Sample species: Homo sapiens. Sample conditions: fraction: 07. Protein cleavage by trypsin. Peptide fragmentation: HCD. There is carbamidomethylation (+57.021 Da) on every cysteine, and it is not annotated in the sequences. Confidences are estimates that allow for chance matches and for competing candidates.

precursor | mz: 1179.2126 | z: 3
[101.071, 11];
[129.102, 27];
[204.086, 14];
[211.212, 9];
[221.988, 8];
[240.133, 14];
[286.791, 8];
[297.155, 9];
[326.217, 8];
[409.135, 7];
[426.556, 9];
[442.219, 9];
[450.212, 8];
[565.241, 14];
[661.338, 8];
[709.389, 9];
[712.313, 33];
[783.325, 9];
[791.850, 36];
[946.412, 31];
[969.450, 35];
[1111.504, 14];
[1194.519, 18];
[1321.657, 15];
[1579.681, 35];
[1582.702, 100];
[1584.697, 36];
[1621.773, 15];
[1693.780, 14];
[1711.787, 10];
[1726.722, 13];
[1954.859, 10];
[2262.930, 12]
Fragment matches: 450.21 (y4), 565.24 (y5), 712.31 (y6), 946.41 (y8), 1194.52 (y10), 1582.70 (y14), 791.85 (y14(2+)), 969.45 (b8), 1321.66 (b12), 661.34 (b12(2+)), 129.10 (y1-H2O), 240.13 (b2-H2O), 101.07 (Q immonium)
Leading candidate: EKPEEIQDPAALTSDAEQPSGFTFSFFDSDTK isolated at M+1 - 90%
Mods: none
Calculated monoisotopic mass: 3533.5998 Da
Intensity explained: 58%
Cleavages seen: 8 of 31
Protein's organism: Homo sapiens
Precursor neutral mass: 3534.616 Da (M+1 peak)
Order taken from the database: E1-D8, P9-L12, T13-Q18, P19-F22, T23-F24, S25-F26, S29-K32